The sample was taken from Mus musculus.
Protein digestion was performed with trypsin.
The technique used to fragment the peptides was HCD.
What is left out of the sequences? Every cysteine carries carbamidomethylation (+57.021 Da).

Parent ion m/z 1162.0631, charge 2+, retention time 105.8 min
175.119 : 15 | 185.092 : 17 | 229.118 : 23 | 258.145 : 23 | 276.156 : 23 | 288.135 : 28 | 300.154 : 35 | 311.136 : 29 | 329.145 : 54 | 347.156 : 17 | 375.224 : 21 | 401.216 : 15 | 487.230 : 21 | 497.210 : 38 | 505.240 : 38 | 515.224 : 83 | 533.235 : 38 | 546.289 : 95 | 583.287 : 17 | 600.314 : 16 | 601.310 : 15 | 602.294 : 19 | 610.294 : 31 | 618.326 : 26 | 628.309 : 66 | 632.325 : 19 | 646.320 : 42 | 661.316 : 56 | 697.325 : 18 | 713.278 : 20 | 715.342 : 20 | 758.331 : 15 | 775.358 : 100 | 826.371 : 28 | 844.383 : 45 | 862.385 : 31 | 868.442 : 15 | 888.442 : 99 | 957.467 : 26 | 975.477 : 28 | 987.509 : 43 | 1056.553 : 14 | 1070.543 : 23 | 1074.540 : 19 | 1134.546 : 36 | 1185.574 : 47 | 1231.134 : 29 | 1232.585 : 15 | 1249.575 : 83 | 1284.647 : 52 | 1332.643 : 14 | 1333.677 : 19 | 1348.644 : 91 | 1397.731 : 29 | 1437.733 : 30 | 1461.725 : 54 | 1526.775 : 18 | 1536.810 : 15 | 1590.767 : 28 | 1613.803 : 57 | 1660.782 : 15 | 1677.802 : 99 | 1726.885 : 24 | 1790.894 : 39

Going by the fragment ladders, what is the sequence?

The 2+ precursor ion, m/z 1162.0631, has neutral mass 2322.112 Da.

Start at 19.018 (water plus a proton) and follow the y series from the C-terminus:
y2 276.156: +257.138 = a gap that fits E + K, or R + T (order open)
y3 375.224: +99.068 = V
y5 546.289: +171.065 = a gap that fits G + N (order open)
y6 661.316: +115.027 = D
y7 775.358: +114.042 = N
y8 888.442: +113.084 = L/I
y9 987.509: +99.067 = V
y10 1134.546: +147.037 = M(+15.99)
y11 1249.575: +115.029 = D
y12 1348.644: +99.069 = V
y13 1461.725: +113.081 = L/I
y14 1590.767: +129.042 = E
y15 1677.802: +87.035 = S
y16 1790.894: +113.092 = L/I
Whole peptide (MH+) minus the last y ion: 532.22 = a gap of unknown composition

b ions in order from the N-terminus, measured from a proton (1.007):
b(n) 347.156: +346.149 = a gap of unknown composition
b(n) 533.235: +186.079 = W
b(n) 646.320: +113.085 = L/I
b(n) 975.477: +329.157 = a gap of unknown composition
b(n) 1074.540: +99.063 = V

Reading, N- to C-terminus: [346.149 Da]WLSELVDM[+15.9949]VLND[171.065 Da]V[257.138 Da] (unresolved stretches are given as masses). L stands for leucine or isoleucine, which have the same mass.

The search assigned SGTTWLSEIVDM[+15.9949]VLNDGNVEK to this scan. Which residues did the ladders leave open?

346.149 Da is SGTT, whose residues add up to 346.149.
171.065 Da is GN, whose residues add up to 171.064.
257.138 Da is EK, whose residues add up to 257.138.
The peptide's calculated mass is 2322.105 Da.

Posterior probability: 99%
Peak assignments: int VE = 229.118; y2-H2O = 258.145; y2 = 276.156; int TW = 288.135; b4-H2O = 329.145; b4 = 347.156; y3 = 375.224; int TWL = 401.216; a5 = 505.240; b5-H2O = 515.224; b5 = 533.235; y5 = 546.289; a6 = 618.326; b6-H2O = 628.309; b6 = 646.320; y6 = 661.316; b7-H2O = 715.342; y7-NH3 = 758.331; y7 = 775.358; b8-H2O = 844.383; y8 = 888.442; b9-H2O = 957.467; b9 = 975.477; y9 = 987.509; y10-CH4SO = 1070.543; b10 = 1074.540; y10 = 1134.546; y11-CH4SO = 1185.574; y11 = 1249.575; y12-CH4SO = 1284.647; y12 = 1348.644; y13-CH4SO = 1397.731; y13 = 1461.725; y14-CH4SO = 1526.775; y14 = 1590.767; y15-CH4SO = 1613.803; y15-NH3 = 1660.782; y15 = 1677.802; y16-CH4SO = 1726.885; y16 = 1790.894